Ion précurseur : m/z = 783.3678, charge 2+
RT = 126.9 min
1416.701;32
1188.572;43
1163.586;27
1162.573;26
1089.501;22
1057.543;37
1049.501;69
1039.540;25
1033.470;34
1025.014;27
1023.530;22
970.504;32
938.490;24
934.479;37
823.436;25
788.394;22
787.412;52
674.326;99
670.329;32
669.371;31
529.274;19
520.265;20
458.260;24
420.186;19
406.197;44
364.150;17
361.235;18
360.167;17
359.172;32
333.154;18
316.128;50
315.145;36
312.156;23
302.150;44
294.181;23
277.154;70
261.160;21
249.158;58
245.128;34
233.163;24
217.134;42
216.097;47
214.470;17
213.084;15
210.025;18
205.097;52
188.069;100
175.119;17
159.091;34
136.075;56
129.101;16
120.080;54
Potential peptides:
#1 IYEAPDVMNLSQW | 99%
Chemical formula: C71H104N16O22S
From protein: Nucleoporin SEH1 (SEH1L, Q96EE3)
Location: 141-153
Taxon: Homo sapiens
Neutral mass: 1564.721 Da
Cleavage: one end was not made by the enzyme
Stretches of unproven order: I1-Y2, P5-N9
Peak identities: b2 = 277.154, a2 = 249.158, imm Y = 136.075, y1 = 205.097, y2-17 = 316.128, b3 = 406.197, y2-18 = 315.145, imm W = 159.091, b9 = 1033.470, int. MNL = 359.172, int. PDV = 312.156, y9 = 1089.501, y3 = 420.186, y2 = 333.154, int. YEA = 364.150

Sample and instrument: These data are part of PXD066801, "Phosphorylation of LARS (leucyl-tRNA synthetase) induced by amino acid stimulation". The sample material stems from Homo sapiens. Conditions of this sample: strain: HEK293T; material: cells; genotype: overexpression of FLAG-tagged LARS; extract: anti-FLAG affinity purification, in-gel digest of LARS band. Digested with trypsin. These spectra were measured on Orbitrap Eclipse.